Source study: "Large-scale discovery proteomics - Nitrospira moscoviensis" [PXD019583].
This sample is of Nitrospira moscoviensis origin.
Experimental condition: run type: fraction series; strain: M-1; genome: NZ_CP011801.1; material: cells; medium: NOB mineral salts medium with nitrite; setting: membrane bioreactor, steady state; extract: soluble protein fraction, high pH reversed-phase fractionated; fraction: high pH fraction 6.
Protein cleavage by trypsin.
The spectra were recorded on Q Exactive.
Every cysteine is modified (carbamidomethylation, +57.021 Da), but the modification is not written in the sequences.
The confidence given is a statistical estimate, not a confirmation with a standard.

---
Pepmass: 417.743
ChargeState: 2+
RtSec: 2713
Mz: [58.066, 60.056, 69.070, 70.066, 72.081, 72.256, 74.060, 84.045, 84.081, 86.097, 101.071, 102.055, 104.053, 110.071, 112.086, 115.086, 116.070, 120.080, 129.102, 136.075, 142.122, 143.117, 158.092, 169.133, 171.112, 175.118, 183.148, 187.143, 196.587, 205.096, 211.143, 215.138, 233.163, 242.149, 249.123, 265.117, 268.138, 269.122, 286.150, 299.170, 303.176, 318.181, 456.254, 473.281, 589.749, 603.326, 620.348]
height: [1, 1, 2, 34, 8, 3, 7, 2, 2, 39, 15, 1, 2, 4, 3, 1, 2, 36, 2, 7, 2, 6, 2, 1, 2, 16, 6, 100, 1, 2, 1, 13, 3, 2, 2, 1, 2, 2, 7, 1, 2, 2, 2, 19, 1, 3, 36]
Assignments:
m/z 175.118: y1 +R
m/z 303.176: y2 +Q
m/z 473.281: y4 +GL
m/z 620.348: y5 +F
m/z 215.138: b2 +TL
m/z 158.092: y1-NH3
m/z 286.150: y2-NH3
m/z 456.254: y4-NH3
m/z 603.326: y5-NH3
m/z 74.060: a1
m/z 187.143: a2
m/z 143.117: int(GL-CO)
m/z 171.112: int(GL)
m/z 205.096: int(FG)
m/z 242.149: int(LQ)
m/z 299.170: int(GLQ)
m/z 318.181: int(LFG)
m/z 84.045: imm Q-NH3
m/z 86.097: imm L/I
m/z 101.071: imm Q
m/z 112.086: imm R-NH3
m/z 120.080: imm F
Candidates, best first:
1) TLFGLQR, probability 95%
Modified residues: none
Elemental formula: C38H63N11O10
Monoisotopic mass: 833.4759 Da
Share of listed intensity explained: 77%
Backbone bonds with an ion: 4 of 6
Taxon: Nitrospira moscoviensis
Observed mass: 833.471 Da